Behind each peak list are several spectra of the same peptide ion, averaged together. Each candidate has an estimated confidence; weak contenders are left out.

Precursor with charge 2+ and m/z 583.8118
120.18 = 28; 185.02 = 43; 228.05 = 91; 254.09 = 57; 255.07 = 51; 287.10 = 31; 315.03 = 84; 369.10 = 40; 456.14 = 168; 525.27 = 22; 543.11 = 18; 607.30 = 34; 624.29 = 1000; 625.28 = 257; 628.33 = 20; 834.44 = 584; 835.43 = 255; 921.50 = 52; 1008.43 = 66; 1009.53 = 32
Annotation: 456.14: y4 | 624.29: y6 +PA | 369.10: y7++ +L | 834.44: y8 +P | 921.50: y9 +S | 1008.43: y10 +S | 543.11: b6 | 254.09: y2-H2O | 607.30: y6-NH3 | 228.05: b3-H2O | 315.03: b4-H2O | 525.27: b6-H2O | 625.28: y6 isotope | 835.43: y8 isotope | 1009.53: y10 isotope
Sequence: ASSSPLPAPSPR (very strong)
Modifications: none | Calculated monoisotopic mass: 1165.6091 Da | Order taken from the database: A1-S2, P7-A8, P9-R12

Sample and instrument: Organism(s): Zea mays. Fragmented using HCD. MS2 resolution: low (0.5 m/z tolerance).